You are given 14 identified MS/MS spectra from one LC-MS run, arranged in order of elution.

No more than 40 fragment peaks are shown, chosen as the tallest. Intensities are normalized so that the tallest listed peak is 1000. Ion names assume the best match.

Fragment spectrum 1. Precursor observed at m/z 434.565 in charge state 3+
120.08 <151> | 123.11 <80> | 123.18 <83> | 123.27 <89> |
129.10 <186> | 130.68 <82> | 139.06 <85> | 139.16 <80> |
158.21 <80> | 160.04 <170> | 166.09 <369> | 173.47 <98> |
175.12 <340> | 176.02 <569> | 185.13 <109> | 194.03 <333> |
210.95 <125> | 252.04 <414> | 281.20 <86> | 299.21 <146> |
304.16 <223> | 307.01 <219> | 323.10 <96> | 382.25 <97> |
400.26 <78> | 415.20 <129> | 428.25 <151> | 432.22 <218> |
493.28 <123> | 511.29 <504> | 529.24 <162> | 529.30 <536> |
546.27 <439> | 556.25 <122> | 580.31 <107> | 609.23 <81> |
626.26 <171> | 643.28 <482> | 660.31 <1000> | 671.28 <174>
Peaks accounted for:
- y(1) +R, 175.12
- y(2) +E, 304.16
- y(3) +Q, 432.22
- y(4) +N, 546.27
- y(5) +N, 660.31
- b(3) +KAV, 299.21
- b(4) +E, 428.25
- b(5) +T, 529.30
- y(3)-NH3, 415.20
- y(4)-NH3, 529.24
- y(5)-NH3, 643.28
- b(3)-H2O, 281.20
- b(5)-H2O, 511.29
- a(4), 400.26
Best hit: KAVETINNQER
Chance of being right: 99%

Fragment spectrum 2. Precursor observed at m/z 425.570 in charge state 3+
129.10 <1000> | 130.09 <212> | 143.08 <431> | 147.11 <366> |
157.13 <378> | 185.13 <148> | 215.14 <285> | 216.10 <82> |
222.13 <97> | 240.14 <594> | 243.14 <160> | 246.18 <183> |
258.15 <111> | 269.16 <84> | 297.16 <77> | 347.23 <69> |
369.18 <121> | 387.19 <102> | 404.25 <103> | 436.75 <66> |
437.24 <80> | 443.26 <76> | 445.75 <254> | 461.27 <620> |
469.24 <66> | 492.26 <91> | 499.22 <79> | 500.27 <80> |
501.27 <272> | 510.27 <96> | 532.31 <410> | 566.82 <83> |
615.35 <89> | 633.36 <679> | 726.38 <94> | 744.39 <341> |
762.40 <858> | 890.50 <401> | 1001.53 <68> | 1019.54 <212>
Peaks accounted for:
- y(1) +K, 147.11
- y(2) +V, 246.18
- y(3) +T, 347.23
- y(4) +G, 404.25
- y(5) +G, 461.27
- y(6) +A, 532.31
- y(7) +T, 633.36
- y(8) +E, 762.40
- y(9) +K, 890.50
- y(9)(2+), 445.75
- y(10) +E, 1019.54
- y(10)(2+), 510.27
- y(11)(2+) +I, 566.82
- b(2) +AA, 143.08
- y(1)-H2O, 129.10
- y(1)-NH3, 130.09
- y(5)-H2O, 443.26
- y(6)-NH3(2+), 258.15
- y(7)-H2O, 615.35
- y(8)-H2O, 744.39
- y(9)-H2O(2+), 436.75
- y(9)-NH3(2+), 437.24
- y(10)-H2O, 1001.53
- y(10)-H2O(2+), 501.27
- internal AI-CO, 157.13
- internal AI, 185.13
- internal IE-CO, 215.14
- internal GGT, 216.10
- internal IE, 243.14
- internal EKE-H2O, 369.18
- internal EKE, 387.19
- internal IEKE, 500.27
Best hit: AAIEKETAGGTVK
Chance of being right: 99%

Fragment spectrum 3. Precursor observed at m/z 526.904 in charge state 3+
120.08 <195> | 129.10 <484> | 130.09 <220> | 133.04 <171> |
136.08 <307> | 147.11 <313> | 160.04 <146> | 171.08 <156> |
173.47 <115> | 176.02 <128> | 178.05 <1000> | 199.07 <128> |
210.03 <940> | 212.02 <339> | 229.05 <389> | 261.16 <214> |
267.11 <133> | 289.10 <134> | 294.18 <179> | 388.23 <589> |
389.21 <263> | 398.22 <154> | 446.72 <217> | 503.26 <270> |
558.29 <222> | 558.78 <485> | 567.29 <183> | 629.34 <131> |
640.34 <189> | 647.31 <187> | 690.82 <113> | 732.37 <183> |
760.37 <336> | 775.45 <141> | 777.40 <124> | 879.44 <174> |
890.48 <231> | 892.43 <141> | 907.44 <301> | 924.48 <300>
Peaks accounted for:
- y(1) +K, 147.11
- y(2) +N, 261.16
- y(3) +H, 398.22
- y(5) +IE, 640.34
- y(6) +H, 777.40
- y(6)(2+), 389.21
- y(7) +D, 892.43
- y(7)(2+), 446.72
- y(8)(2+) +L, 503.26
- y(9)(2+) +Q, 567.29
- y(10)(2+) +C[Carbamidomethyl], 647.31
- y(11)(2+) +S, 690.82
- b(2) +[Gln->pyro-Glu]-QS, 199.07
- y(1)-H2O, 129.10
- y(1)-NH3, 130.09
- y(9)-H2O(2+), 558.29
- y(9)-NH3(2+), 558.78
- a(2), 171.08
- Imm-C(cam), 133.04
Best hit: [Gln->pyro-Glu]-QSSC[Carbamidomethyl]QLDHIEHNK
Chance of being right: 99%

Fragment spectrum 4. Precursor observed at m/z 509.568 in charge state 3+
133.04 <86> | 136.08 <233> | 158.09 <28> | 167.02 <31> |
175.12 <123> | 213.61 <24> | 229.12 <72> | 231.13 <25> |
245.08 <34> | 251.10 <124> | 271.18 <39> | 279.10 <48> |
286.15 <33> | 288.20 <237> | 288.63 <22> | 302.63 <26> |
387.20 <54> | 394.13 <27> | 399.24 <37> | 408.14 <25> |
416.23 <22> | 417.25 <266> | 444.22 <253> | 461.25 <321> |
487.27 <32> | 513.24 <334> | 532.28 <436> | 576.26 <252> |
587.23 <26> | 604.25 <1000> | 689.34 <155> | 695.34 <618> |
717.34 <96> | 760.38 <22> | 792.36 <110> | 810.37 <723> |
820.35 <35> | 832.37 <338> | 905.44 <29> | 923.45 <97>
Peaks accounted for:
- y(1) +R, 175.12
- y(2) +L, 288.20
- y(3) +E, 417.25
- y(4) +D, 532.28
- y(5) +Y, 695.34
- y(6) +D, 810.37
- y(7) +I, 923.45
- b(2) +RE, 286.15
- b(3) +T, 387.20
- b(4) +G, 444.22
- b(5) +C[Carbamidomethyl], 604.25
- b(5)(2+), 302.63
- b(6) +I, 717.34
- b(7) +D, 832.37
- y(1)-NH3, 158.09
- y(2)-NH3, 271.18
- y(3)-H2O, 399.24
- y(6)-H2O, 792.36
- y(7)-H2O, 905.44
- b(4)-H2O(2+), 213.61
- b(5)-NH3, 587.23
- a(4), 416.23
- a(5), 576.26
- a(6), 689.34
- internal ID, 229.12
- internal DE, 245.08
- internal DY-CO, 251.10
- internal DY, 279.10
- internal DYD, 394.13
- internal YDE, 408.14
- Imm-C(cam), 133.04
- Imm-Y, 136.08
Best hit: RETGC[Carbamidomethyl]IDYDELR
Chance of being right: 99%

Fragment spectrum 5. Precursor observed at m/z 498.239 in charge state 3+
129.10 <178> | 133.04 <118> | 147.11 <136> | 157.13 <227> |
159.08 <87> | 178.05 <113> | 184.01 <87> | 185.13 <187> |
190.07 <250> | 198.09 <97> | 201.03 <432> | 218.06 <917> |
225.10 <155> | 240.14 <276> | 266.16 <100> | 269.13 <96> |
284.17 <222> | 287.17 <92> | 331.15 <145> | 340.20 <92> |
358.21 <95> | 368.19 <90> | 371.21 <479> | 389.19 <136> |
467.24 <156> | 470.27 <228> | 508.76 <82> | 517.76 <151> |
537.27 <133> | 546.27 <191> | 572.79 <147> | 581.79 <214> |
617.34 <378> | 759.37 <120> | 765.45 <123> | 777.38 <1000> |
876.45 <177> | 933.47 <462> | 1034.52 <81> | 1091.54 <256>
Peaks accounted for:
- y(1) +K, 147.11
- y(2) +H, 284.17
- y(3) +S, 371.21
- y(4) +V, 470.27
- y(5) +F, 617.34
- y(6) +C[Carbamidomethyl], 777.38
- y(6)(2+), 389.19
- y(7) +V, 876.45
- y(8) +G, 933.47
- y(8)(2+), 467.24
- y(9) +T, 1034.52
- y(9)(2+), 517.76
- y(10) +G, 1091.54
- y(10)(2+), 546.27
- y(11)(2+) +A, 581.79
- b(2) +GC[Carbamidomethyl], 218.06
- b(3) +L, 331.15
- y(1)-H2O, 129.10
- y(2)-H2O, 266.16
- y(6)-H2O, 759.37
- y(9)-H2O(2+), 508.76
- y(10)-H2O(2+), 537.27
- y(11)-H2O(2+), 572.79
- a(2), 190.07
- internal LA-CO, 157.13
- internal GT, 159.08
- internal LA, 185.13
- internal SH, 225.10
- Imm-C(cam), 133.04
Best hit: GC[Carbamidomethyl]LAGTGVC[Carbamidomethyl]FVSHK
Chance of being right: 99%

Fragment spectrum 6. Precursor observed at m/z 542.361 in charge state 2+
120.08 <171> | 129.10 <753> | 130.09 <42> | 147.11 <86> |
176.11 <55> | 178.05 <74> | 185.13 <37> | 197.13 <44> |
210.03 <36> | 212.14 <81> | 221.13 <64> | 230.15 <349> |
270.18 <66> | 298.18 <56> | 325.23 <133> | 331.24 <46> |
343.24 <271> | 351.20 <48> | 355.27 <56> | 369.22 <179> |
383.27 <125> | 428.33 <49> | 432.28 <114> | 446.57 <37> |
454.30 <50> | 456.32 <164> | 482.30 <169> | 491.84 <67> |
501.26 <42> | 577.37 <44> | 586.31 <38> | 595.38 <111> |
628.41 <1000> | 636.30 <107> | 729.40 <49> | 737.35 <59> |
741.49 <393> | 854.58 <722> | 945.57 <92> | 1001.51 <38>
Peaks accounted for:
- y(1) +K, 147.11
- y(3) +AI, 331.24
- y(4) +T, 432.28
- y(6) +PV, 628.41
- y(7) +I, 741.49
- y(8) +L, 854.58
- y(9)(2+) +K, 491.84
- b(2) +TK, 230.15
- b(3) +L, 343.24
- b(4) +I, 456.32
- y(1)-H2O, 129.10
- y(1)-NH3, 130.09
- b(2)-H2O, 212.14
- b(3)-H2O, 325.23
- a(4), 428.33
- internal AI, 185.13
- internal PV, 197.13
- internal PVT, 298.18
- internal KLI, 355.27
- internal PVTA, 369.22
- internal PVTAI, 482.30
Best hit: TKLIPVTAIK
Chance of being right: 99%

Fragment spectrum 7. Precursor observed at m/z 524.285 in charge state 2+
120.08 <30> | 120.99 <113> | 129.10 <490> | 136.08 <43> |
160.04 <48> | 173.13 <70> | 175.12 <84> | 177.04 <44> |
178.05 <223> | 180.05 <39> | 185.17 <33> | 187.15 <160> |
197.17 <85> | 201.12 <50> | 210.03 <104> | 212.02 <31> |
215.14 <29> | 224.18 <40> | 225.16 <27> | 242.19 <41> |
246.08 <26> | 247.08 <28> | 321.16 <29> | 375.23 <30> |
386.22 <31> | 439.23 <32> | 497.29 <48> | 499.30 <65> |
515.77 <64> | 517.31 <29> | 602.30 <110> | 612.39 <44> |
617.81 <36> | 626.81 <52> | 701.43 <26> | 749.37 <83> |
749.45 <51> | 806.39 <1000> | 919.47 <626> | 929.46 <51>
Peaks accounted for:
- y(1) +R, 175.12
- y(3) +TY, 439.23
- y(4) +Y, 602.30
- y(5) +F, 749.37
- y(6) +G, 806.39
- y(7) +L, 919.47
- b(2) +KL, 242.19
- y(2)-NH3, 321.16
- b(2)-H2O, 224.18
- b(2)-NH3, 225.16
- precursor-NH3(2+), 515.77
- Imm-F, 120.08
- Imm-Y, 136.08
Best hit: KLGFYTYR
Chance of being right: 99%

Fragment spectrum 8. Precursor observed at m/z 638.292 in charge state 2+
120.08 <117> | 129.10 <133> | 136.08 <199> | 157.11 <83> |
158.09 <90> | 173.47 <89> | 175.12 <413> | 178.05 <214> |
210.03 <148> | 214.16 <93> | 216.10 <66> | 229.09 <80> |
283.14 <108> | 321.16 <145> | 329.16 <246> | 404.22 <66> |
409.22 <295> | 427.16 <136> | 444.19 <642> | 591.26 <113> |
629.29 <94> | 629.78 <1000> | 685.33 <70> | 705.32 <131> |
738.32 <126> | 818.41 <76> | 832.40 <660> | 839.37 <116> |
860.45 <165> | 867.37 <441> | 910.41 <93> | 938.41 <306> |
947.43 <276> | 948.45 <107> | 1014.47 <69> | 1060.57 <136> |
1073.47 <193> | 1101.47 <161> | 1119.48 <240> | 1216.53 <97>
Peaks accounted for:
- y(1) +R, 175.12
- y(3) +AY, 409.22
- y(5) +FE, 685.33
- y(6) +F, 832.40
- y(7) +D, 947.43
- y(9) +GD, 1119.48
- b(3) +RGD, 329.16
- b(4) +D, 444.19
- b(5) +F, 591.26
- b(6) +F, 738.32
- b(7) +E, 867.37
- b(8) +A, 938.41
- b(9) +Y, 1101.47
- y(1)-H2O, 157.11
- y(1)-NH3, 158.09
- y(2)-NH3, 321.16
- b(4)-NH3, 427.16
- a(7), 839.37
- a(8), 910.41
- a(9), 1073.47
- precursor-H2O(2+), 629.29
- precursor-NH3(2+), 629.78
- Imm-F, 120.08
- Imm-Y, 136.08
Best hit: RGDDFFEAYR
Chance of being right: 99%

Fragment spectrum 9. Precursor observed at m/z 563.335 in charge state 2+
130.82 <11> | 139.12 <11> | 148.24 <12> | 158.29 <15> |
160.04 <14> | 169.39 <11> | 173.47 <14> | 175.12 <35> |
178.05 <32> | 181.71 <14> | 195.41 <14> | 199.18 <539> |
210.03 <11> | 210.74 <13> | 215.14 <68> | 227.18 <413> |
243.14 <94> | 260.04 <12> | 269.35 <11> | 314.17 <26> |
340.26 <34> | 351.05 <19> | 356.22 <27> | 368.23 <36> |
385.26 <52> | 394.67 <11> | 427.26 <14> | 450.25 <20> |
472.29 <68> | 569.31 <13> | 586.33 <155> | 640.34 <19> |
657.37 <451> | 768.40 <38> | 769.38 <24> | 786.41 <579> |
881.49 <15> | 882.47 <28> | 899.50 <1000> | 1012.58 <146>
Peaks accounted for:
- y(1) +R, 175.12
- y(3) +PL, 385.26
- y(4) +S, 472.29
- y(5) +N, 586.33
- y(6) +A, 657.37
- y(7) +E, 786.41
- y(8) +L, 899.50
- y(8)(2+), 450.25
- y(9) +L, 1012.58
- b(2) +IL, 227.18
- b(3) +L, 340.26
- y(3)-NH3, 368.23
- y(5)-NH3, 569.31
- y(6)-NH3, 640.34
- y(7)-H2O, 768.40
- y(7)-NH3, 769.38
- y(8)-H2O, 881.49
- y(8)-NH3, 882.47
- a(2), 199.18
- internal LE-CO, 215.14
- internal LE, 243.14
- internal LEA, 314.17
- internal LLE, 356.22
- internal LLEA, 427.26
Best hit: ILLEANSPLR
Chance of being right: 99%

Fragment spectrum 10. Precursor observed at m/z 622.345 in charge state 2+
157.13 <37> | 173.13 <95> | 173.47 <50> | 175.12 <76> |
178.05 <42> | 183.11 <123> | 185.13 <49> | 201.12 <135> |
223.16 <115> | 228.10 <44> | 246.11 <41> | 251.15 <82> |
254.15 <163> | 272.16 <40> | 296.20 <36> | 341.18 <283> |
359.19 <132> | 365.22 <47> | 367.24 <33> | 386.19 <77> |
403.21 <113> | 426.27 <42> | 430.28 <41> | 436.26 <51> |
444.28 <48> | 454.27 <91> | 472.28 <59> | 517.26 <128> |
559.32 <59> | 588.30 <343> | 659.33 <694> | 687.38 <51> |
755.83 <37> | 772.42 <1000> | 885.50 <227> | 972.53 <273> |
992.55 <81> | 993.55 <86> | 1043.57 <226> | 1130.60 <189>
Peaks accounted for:
- y(1) +R, 175.12
- y(3) +PM, 403.21
- y(4) +N, 517.26
- y(5) +A, 588.30
- y(6) +A, 659.33
- y(7) +L, 772.42
- y(8) +I, 885.50
- y(9) +S, 972.53
- y(10) +A, 1043.57
- y(11) +S, 1130.60
- b(2) +IS, 201.12
- b(3) +A, 272.16
- b(4) +S, 359.19
- b(5) +I, 472.28
- y(3)-NH3, 386.19
- b(2)-H2O, 183.11
- b(3)-H2O, 254.15
- b(4)-H2O, 341.18
- b(5)-H2O, 454.27
- a(2), 173.13
- a(5), 444.28
- internal LA-CO, 157.13
- internal LA, 185.13
- internal SAS-H2O, 228.10
- internal SAS, 246.11
Best hit: ISASILAANPMR
Chance of being right: 99%

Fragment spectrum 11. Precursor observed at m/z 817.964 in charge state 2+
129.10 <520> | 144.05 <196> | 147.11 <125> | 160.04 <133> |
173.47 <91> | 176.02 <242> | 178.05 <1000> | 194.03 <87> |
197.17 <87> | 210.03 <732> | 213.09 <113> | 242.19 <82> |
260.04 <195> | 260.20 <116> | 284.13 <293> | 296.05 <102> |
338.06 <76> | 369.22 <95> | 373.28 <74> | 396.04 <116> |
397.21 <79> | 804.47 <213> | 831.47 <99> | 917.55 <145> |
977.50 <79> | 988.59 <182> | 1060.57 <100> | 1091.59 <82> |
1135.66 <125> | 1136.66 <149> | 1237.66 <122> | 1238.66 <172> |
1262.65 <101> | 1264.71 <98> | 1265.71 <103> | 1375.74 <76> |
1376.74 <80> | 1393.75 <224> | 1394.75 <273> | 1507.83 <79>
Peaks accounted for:
- y(1) +K, 147.11
- y(2) +L, 260.20
- y(3) +L, 373.28
- y(7), 804.47
- y(8) +I, 917.55
- y(9) +A, 988.59
- y(10) +F, 1135.66
- y(11) +E, 1264.71
- y(12) +E, 1393.75
- b(2) +KI, 242.19
- b(7), 831.47
- b(9) +TQ, 1060.57
- b(11) +MA, 1262.65
- b(12) +L, 1375.74
- y(1)-H2O, 129.10
- y(10) isotope, 1136.66
- y(11) isotope, 1265.71
- b(12) isotope, 1376.74
- y(12) isotope, 1394.75
Best hit: KIEEFAITQMALLK
Chance of being right: 99%

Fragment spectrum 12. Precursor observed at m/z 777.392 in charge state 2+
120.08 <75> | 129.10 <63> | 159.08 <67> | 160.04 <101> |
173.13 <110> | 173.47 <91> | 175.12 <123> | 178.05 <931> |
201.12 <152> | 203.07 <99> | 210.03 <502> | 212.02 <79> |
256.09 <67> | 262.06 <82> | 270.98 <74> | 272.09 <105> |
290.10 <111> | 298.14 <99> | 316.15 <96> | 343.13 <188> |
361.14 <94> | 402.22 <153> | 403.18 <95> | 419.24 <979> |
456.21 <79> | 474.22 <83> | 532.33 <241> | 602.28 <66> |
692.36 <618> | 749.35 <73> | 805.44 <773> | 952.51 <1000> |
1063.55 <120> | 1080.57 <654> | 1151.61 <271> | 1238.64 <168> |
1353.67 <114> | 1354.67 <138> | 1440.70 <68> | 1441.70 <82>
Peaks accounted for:
- y(1) +R, 175.12
- y(3) +PF, 419.24
- y(4) +I, 532.33
- y(5) +C[Carbamidomethyl], 692.36
- y(6) +L, 805.44
- y(7) +F, 952.51
- y(8) +Q, 1080.57
- y(9) +A, 1151.61
- y(10) +S, 1238.64
- y(11) +D, 1353.67
- y(12) +S, 1440.70
- b(2) +LS, 201.12
- b(3) +D, 316.15
- b(4) +S, 403.18
- b(5) +A, 474.22
- b(6) +Q, 602.28
- b(7) +F, 749.35
- y(3)-NH3, 402.22
- y(8)-NH3, 1063.55
- b(3)-H2O, 298.14
- b(5)-H2O, 456.21
- a(2), 173.13
- internal SA, 159.08
- internal SD, 203.07
- internal SDS-H2O, 272.09
- internal SDS, 290.10
- internal SDSA, 361.14
- Imm-F, 120.08
- y(11) isotope, 1354.67
- y(12) isotope, 1441.70
Best hit: LSDSAQFLC[Carbamidomethyl]IPFR
Chance of being right: 99%

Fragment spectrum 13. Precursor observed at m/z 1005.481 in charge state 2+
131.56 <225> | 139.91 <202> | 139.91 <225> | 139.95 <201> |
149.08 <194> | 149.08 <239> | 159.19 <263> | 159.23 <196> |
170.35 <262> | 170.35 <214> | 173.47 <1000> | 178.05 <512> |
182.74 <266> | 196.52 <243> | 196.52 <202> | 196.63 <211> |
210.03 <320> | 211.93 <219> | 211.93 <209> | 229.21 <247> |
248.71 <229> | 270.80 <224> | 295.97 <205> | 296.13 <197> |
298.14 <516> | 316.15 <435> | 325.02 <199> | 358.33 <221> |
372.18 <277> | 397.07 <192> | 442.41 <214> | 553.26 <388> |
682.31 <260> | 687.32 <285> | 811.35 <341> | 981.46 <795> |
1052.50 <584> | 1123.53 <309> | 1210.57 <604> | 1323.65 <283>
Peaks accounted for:
- y(5), 553.26
- y(6) +E, 682.31
- y(7) +E, 811.35
- y(9) +GI, 981.46
- y(10) +A, 1052.50
- y(11) +A, 1123.53
- y(12) +S, 1210.57
- y(13) +L, 1323.65
- b(3) +DTV, 316.15
- b(6) +IEE, 687.32
- b(3)-H2O, 298.14
- internal IEE, 372.18
Best hit: DTVIEELSAAGIEEGFSDK
Chance of being right: 99%

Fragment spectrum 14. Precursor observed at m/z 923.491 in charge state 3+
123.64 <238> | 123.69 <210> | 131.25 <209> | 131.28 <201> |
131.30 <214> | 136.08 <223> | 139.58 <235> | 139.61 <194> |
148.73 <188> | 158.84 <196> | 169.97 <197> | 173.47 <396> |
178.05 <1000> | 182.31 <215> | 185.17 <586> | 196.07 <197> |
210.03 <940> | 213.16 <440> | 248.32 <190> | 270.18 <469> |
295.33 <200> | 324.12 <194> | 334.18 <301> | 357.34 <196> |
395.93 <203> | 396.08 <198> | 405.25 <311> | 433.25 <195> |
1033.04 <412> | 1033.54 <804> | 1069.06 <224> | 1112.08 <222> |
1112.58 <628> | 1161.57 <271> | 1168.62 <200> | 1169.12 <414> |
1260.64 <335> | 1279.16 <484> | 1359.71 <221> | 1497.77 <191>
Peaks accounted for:
- y(10), 1161.57
- y(11) +V, 1260.64
- y(12) +V, 1359.71
- y(18)(2+), 1033.04
- y(20)(2+) +SA, 1112.08
- y(21)(2+) +L, 1168.62
- b(2) +VL, 213.16
- b(3) +G, 270.18
- b(4) +Y, 433.25
- a(2), 185.17
- a(4), 405.25
- internal LGY, 334.18
- Imm-Y, 136.08
- y(18)(2+) isotope, 1033.54
- y(21)(2+) isotope, 1169.12
Best hit: VLGYLSAPVLMQHVVTNLQGVC[Carbamidomethyl]VDR
Chance of being right: 90%

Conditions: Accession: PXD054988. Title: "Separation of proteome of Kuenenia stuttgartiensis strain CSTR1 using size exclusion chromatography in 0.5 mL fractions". Sample organism: Candidatus Kuenenia stuttgartensis. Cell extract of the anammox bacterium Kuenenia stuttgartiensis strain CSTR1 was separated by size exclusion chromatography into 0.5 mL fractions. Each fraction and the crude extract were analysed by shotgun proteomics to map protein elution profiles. Experimental condition: run type: fraction series; strain: CSTR1; material: cell extract; extract: size exclusion fraction F18 (0.5 mL); fraction: F18. The protein sample was treated with trypsin for digestion. Precursors were fragmented using HCD; instrument: Orbitrap Fusion.